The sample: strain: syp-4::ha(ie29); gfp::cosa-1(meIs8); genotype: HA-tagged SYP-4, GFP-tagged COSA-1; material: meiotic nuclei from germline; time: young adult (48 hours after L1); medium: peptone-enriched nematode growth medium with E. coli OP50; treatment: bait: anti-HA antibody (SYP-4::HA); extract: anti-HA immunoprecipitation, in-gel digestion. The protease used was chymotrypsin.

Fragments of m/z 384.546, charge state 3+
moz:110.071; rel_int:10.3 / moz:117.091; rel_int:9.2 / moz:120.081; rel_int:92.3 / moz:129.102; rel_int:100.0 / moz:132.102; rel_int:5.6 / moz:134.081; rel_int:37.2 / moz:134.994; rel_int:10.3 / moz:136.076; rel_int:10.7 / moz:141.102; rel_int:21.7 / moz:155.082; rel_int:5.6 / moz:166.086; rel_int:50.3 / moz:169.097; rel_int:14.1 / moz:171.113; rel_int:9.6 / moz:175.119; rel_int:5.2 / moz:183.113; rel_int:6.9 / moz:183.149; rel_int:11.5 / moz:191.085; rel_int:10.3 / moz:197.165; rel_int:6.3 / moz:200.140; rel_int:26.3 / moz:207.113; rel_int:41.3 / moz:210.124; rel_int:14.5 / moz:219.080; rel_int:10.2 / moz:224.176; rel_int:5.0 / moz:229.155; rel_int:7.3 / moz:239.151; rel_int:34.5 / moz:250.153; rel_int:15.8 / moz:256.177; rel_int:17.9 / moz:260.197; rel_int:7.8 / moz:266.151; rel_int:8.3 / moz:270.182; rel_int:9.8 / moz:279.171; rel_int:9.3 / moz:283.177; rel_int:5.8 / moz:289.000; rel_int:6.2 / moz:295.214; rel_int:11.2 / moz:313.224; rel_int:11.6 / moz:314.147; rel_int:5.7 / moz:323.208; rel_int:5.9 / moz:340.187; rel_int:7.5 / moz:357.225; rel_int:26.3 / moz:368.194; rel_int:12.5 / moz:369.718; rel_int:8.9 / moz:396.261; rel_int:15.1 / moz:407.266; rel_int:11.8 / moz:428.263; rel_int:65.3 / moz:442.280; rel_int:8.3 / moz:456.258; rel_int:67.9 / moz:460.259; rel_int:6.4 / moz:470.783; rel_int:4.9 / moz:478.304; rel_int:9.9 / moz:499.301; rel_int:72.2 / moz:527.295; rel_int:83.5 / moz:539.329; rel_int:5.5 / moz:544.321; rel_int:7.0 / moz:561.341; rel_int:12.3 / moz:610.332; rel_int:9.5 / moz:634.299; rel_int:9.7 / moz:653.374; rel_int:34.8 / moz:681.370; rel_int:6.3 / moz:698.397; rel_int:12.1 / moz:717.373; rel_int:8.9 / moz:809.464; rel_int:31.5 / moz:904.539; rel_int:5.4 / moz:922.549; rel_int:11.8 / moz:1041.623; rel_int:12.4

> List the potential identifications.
{"VREAAM[Oxidation]AKLF": "99%"}

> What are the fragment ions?
120.081 = b2-NH3++, 166.086 = y1, 239.151 = b2-NH3, 256.177 = b2, 279.171 = y2, 313.224 = internal-AKL, 357.225 = a3, 368.194 = b3-NH3, 407.266 = y3, 428.263 = a4, 456.258 = b4, 460.259 = internal-M[Oxidation]AKL, 478.304 = y4, 499.301 = a5, 527.295 = b5, 561.341 = y5-CH4SO, 610.332 = b6-CH4SO, 681.370 = b7-CH4SO, 809.464 = b8-CH4SO, 922.549 = b9-CH4SO